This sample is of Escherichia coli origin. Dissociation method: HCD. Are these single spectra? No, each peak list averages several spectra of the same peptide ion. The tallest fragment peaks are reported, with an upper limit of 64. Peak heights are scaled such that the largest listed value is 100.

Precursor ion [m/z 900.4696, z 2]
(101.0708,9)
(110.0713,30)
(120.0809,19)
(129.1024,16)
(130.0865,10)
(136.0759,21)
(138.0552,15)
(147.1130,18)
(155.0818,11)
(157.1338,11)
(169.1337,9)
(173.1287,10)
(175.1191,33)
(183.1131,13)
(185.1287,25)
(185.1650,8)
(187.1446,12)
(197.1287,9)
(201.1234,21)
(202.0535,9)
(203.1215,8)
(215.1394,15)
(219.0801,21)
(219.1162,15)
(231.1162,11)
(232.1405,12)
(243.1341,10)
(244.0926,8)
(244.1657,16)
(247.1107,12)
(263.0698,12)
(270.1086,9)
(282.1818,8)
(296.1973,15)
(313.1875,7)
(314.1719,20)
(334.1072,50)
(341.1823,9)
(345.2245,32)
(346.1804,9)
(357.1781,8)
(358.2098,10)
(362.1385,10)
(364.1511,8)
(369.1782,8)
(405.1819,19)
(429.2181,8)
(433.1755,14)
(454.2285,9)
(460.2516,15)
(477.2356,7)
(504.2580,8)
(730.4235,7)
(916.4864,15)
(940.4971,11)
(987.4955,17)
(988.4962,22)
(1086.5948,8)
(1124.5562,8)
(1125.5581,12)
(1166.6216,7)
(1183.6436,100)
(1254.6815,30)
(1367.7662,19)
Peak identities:
175.1191 y1
504.2580 y5
730.4235 y7
916.4864 y9
1086.5948 y11
1254.6815 y13
1367.7662 y14
219.0801 b2
334.1072 b3
433.1755 b4
429.2181 y4-18
1166.6216 y12-17
155.0818 b2-64
270.1086 b3-64
369.1782 b4-64
405.1819 a4
282.1818 internal LAP
357.1781 internal GIGE
362.1385 internal M(ox)DV
454.2285 internal PGIGE
101.0708 imm Q
First choice: AM(ox)DVLAPGIGEIIGGSQR, probability 99%
Modified residues: oxidation on M2
Theoretical neutral mass: 1798.9247 Da
Matched intensity: 31%
Species: Escherichia coli